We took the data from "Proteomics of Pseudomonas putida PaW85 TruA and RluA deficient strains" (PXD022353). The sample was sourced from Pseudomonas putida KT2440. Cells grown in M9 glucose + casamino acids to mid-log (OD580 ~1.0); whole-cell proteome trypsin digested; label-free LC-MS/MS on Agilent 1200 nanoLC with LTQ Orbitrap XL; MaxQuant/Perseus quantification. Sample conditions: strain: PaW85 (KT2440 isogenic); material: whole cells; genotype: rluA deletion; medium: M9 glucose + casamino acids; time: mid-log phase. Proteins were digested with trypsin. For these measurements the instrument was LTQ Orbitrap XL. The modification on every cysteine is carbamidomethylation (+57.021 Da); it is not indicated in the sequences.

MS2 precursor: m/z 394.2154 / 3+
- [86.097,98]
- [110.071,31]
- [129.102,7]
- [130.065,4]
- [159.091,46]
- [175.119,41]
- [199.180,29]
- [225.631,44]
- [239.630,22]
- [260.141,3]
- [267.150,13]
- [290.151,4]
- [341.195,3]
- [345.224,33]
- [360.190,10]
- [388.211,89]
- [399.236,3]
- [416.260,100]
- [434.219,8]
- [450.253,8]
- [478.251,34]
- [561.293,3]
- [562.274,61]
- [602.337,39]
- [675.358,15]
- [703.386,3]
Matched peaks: 175.12 y1, 345.22 y3, 416.26 y4, 602.34 y5, 703.39 y6, 341.20 b3, 478.25 b4, 239.63 b4 2+, 290.15 b5 2+, 399.24 y4-NH3, 561.29 b5-H2O, 562.27 b5-NH3, 450.25 a4, 388.21 p-H2O 3+, 86.10 imm. L/I, 110.07 imm. H, 159.09 imm. W
Best candidate: RPSHTWAGLR
Estimated confidence: secure
Modifications: none
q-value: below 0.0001
Protein match: Catabolic D-arginine dehydrogenase, FAD-dependent (dauA, Q88KP4)
Position in protein: 298-307
Organism: Pseudomonas putida